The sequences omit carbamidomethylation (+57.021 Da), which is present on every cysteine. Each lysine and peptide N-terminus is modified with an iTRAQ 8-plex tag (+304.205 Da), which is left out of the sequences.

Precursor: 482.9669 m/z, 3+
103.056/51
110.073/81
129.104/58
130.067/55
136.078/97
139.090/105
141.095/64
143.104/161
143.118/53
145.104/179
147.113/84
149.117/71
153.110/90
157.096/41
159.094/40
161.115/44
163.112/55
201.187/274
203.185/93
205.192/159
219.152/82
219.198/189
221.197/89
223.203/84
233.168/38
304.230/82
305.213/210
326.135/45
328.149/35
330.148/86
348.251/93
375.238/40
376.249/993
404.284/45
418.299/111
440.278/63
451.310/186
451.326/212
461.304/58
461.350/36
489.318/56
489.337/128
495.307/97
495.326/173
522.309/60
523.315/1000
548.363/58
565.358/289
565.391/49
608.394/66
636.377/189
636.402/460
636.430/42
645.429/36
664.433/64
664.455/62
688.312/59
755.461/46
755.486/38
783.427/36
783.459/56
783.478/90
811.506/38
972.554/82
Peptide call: AFLFVNK
Confidence: 99%
PTMs: only the fixed ones | Calculated monoisotopic mass: 1445.8856 Da | Error: -4.6 ppm | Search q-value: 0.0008 | Observed mass: 1445.879 Da
Assignments: 305.213 [intact tag], 348.251 [a(1)], 376.249 [b(1)], 451.326 [y(1)], 495.326 [a(2)], 523.315 [b(2)], 565.358 [y(2)], 636.402 [b(3)], 664.433 [y(3)], 783.478 [b(4)], 811.506 [y(4)]

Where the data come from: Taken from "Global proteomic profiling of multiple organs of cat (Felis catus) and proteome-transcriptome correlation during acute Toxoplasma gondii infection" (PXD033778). Source species: Felis catus. Sample details: time: 7 days post-infection. The protease here was trypsin. Spectra from TripleTOF 5600.